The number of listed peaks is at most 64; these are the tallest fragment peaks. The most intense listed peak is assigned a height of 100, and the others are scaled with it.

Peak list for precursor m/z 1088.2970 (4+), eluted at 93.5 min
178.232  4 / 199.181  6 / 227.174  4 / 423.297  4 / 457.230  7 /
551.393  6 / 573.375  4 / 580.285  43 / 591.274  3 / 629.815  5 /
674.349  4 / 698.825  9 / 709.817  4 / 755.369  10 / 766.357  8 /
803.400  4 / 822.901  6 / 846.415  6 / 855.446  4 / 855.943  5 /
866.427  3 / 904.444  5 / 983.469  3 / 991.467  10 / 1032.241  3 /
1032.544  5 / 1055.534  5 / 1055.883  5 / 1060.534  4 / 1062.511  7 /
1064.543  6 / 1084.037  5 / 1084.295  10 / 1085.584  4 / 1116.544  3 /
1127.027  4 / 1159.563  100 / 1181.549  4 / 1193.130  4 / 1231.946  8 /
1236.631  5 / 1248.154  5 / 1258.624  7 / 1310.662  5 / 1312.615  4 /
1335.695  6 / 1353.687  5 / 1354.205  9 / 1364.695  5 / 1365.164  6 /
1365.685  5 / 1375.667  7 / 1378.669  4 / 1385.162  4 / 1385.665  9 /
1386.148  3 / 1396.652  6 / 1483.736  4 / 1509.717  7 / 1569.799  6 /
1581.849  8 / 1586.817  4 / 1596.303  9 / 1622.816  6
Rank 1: no confident match
Measured neutral mass: 4349.159 Da

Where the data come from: Organism of origin: Mus musculus. Experimental condition: strain: MIN6; material: small extracellular vesicles from beta cells; treatment: pro-inflammatory cytokines. Proteins were subjected to digestion with trypsin. Instrument used: Orbitrap Fusion Lumos. Fragmentation used: HCD.